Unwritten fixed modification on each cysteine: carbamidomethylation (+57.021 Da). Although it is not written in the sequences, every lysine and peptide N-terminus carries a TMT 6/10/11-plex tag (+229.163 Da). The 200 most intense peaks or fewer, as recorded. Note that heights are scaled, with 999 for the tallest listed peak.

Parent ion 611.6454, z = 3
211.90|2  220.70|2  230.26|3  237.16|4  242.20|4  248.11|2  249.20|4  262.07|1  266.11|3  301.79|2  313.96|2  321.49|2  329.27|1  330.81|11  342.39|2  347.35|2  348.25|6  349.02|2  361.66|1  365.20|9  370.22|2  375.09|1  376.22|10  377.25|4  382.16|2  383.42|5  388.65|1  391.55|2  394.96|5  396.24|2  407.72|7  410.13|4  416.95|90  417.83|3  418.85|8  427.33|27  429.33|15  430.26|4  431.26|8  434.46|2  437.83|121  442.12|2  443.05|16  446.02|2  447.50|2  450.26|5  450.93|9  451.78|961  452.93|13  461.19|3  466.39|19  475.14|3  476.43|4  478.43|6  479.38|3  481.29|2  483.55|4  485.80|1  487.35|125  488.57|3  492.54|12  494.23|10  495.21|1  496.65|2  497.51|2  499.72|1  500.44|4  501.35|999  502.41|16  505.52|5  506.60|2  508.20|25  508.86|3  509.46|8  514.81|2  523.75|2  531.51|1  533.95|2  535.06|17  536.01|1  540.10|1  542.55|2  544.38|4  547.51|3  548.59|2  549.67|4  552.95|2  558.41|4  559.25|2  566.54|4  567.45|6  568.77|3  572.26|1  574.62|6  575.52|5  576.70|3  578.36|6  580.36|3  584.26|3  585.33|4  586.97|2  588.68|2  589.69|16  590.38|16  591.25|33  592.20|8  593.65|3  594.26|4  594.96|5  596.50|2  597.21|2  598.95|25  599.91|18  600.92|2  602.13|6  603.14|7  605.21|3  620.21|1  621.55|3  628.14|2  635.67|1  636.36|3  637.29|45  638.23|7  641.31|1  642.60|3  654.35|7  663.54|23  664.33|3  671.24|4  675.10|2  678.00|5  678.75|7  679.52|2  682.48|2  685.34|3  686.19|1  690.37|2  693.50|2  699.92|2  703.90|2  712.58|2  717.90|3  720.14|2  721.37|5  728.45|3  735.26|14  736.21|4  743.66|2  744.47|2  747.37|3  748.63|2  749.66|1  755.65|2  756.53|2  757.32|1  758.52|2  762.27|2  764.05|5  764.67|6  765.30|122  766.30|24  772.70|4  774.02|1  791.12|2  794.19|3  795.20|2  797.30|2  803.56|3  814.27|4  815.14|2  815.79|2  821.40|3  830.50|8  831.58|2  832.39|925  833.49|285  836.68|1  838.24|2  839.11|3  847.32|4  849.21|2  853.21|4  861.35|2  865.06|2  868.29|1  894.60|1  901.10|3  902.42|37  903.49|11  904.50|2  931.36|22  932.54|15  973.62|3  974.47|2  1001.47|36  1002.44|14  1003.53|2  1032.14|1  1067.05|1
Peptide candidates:
  YN[Deamidated]EQHVPGSPFTAR (confidence 0.95)
Molecular formula: C79[13C]4H122N21[15N]O25; Bond coverage: 6 of 13; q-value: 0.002; Measured neutral mass: 1831.914 Da
Explained peaks:
501.35,b6²⁺
451.78,b5²⁺
832.39,y8
833.49,y8 isotope
765.30,b4
416.95,y8²⁺
637.29,b3
902.42,b5
1001.47,b6
591.25,y5
508.20,b2
598.95,y11²⁺
766.30,b4 isotope
663.54,y12²⁺
931.36,y9
932.54,y9 isotope
1002.44,b6 isotope
903.49,b5 isotope
592.20,y5 isotope
638.23,b3 isotope

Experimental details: Biological source: Homo sapiens. Sample conditions: material: cells (streptavidin-enriched proximity-labeled proteins); genotype: doxycycline-inducible AT1R-APEX overexpression; extract: biotin-streptavidin enrichment; method: TMT multiplexed labeling, Orbitrap. The proteins underwent trypsin digestion. Fragmented by CID. Fragment m/z values are accurate only to about 0.5.